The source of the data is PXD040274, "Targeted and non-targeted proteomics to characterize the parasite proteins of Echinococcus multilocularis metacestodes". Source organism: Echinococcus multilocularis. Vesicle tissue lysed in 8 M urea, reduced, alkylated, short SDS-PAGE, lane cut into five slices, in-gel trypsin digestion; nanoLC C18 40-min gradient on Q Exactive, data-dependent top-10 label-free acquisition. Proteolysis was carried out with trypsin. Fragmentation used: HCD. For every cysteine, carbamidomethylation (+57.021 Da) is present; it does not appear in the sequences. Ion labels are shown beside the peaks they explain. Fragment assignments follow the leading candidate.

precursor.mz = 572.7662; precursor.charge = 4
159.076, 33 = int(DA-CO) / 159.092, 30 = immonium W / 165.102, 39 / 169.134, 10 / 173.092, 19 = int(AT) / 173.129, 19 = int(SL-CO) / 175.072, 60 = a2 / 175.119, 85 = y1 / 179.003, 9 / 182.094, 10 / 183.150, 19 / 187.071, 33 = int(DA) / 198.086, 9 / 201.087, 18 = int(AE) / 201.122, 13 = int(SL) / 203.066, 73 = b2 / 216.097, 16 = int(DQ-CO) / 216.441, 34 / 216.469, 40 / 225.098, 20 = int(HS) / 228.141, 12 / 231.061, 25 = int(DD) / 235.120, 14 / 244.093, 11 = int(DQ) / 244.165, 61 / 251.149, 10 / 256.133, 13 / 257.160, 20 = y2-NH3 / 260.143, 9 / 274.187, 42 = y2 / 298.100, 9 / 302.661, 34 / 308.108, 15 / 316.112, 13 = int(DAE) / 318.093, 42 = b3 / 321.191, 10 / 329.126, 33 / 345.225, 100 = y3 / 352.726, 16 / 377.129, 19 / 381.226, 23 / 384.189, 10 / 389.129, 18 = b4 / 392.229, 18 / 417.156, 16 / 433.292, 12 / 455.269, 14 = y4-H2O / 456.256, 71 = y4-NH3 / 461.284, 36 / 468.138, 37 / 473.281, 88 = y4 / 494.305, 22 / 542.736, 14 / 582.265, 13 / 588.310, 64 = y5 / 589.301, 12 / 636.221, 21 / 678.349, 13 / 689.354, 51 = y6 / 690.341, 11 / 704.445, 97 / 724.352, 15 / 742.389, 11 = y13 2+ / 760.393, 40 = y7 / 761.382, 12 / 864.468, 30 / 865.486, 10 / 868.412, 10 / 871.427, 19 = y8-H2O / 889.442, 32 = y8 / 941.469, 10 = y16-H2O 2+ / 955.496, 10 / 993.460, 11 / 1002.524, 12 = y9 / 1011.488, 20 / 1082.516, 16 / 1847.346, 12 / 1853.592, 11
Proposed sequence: SDDAETWKEHSLEATDQAVR
Confidence in the match: 99%
Chemical formula: C95H146N28O38
Calculated mass: 2287.0353 Da
Error: +0.2 ppm
Share of listed intensity explained: 54%
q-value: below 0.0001
Species: Echinococcus multilocularis
Precursor neutral mass: 2287.036 Da
Stretches of unproven order: S1-D2, E5-W7, K8-S11
Probably mixed in: FCCPASQCPIIHPK/3 at m/z 572.27, with y2 244.165, b2 308.108, y3 381.226, b3 468.138, y4 494.305, y6 704.445